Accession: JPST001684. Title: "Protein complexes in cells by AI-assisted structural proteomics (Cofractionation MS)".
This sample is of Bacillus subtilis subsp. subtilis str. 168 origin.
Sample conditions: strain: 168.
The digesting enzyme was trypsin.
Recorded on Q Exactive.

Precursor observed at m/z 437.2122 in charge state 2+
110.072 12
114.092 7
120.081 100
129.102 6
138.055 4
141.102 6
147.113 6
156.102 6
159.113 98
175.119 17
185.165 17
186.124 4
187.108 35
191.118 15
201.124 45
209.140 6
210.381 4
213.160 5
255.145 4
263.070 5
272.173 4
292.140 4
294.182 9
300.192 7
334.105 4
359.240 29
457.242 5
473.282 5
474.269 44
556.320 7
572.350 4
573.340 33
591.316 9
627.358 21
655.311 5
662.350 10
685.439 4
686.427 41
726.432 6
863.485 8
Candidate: FADM[+15.9949]VFK
Reliability: confident
Other candidates: n/a
Mods: oxidation on M4 | Mass error: -0.4 ppm | Matched intensity: 25% | Measured neutral mass: 872.410 Da
Fragment annotation: immonium F (120.08), y1-H2O (129.10), y1 (147.11), a2 (191.12), y2 (294.18), internal ADM[+15.9949] (334.11), y5-CH4SO (591.32), y5 (655.31), y6-CH4SO (662.35)